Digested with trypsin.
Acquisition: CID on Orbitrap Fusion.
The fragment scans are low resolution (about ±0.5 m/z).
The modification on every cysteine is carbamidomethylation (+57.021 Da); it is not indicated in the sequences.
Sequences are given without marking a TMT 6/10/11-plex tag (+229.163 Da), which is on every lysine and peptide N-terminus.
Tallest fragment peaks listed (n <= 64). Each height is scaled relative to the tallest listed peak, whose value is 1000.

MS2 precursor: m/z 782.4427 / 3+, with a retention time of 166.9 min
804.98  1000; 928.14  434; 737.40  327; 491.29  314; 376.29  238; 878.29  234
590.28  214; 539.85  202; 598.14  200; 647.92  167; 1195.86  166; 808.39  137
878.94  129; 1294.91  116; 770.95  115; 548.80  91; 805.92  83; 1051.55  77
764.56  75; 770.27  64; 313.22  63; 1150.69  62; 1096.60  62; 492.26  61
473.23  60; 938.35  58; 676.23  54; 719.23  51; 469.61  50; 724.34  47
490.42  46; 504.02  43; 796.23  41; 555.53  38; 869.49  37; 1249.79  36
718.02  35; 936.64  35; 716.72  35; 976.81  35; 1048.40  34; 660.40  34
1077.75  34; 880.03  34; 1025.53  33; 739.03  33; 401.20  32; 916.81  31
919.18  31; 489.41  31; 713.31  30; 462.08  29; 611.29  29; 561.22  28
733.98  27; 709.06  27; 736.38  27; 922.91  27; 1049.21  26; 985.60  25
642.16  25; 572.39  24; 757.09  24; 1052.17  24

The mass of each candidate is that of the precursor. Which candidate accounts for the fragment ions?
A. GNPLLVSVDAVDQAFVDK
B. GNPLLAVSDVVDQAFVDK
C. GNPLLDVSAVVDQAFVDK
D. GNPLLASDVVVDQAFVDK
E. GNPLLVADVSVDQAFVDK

C = GNPLLDVSAVVDQAFVDK. Matched b and y ions: 14 for A, 15 for B, 18 for C, 15 for D and 13 for E.

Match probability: 0.99
Peak assignments: {"b_14^2+": 804.98, "b_16^2+": 928.14, "y_4": 737.40, "y_2": 491.29, "y_1": 376.29, "b_15^2+": 878.29, "y_3": 590.28, "b_9-H2O^2+": 539.85, "b_10^2+": 598.14, "b_11^2+": 647.92, "b_10": 1195.86, "y_5": 808.39, "b_11": 1294.91, "b_9^2+": 548.80, "y_7": 1051.55, "y_8": 1150.69, "b_9": 1096.60, "y_2 isotope": 492.26, "b_15-H2O^2+": 869.49, "y_9": 1249.79, "y_6": 936.64, "b_8": 1025.53, "b_2": 401.20, "b_4": 611.29, "b_17^2+": 985.60, "y_3-H2O": 572.39}